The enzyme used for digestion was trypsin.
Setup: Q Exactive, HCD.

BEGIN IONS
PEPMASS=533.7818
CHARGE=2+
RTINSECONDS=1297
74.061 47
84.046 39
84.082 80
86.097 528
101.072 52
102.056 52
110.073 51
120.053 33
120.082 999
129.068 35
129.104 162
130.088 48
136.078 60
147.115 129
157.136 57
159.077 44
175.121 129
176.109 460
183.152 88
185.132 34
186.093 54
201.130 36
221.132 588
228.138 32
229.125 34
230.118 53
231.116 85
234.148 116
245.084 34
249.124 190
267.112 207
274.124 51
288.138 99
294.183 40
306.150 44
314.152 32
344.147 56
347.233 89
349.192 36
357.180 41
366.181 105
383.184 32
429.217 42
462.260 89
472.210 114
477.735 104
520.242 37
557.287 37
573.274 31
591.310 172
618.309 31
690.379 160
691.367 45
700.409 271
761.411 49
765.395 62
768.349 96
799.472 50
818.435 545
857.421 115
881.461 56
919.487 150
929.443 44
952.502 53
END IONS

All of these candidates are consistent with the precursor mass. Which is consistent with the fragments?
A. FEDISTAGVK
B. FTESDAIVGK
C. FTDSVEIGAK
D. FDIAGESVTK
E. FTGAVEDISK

Candidate E. Series b and y, matched ions: 2 for A, 4 for B, 4 for C, 4 for D and 11 for E.

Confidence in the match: 99%
Peak identities:
74.061: imm. T
84.046: imm. E-H2O
84.082: imm. K-NH3
86.097: imm. L/I
101.072: internal GA-CO
102.056: imm. E
120.082: imm. F
129.068: internal GA
129.104: y1-H2O
130.088: y1-NH3
147.115: y1
159.077: internal TG
221.132: a2
228.138: internal GAV
230.118: internal TGA
231.116: b2-H2O
234.148: y2
249.124: b2
288.138: b3-H2O
306.150: b3
344.147: internal VED
347.233: y3
357.180: internal GAVE
462.260: y4
591.310: y5
690.379: y6
761.411: y7
818.435: y8
919.487: y9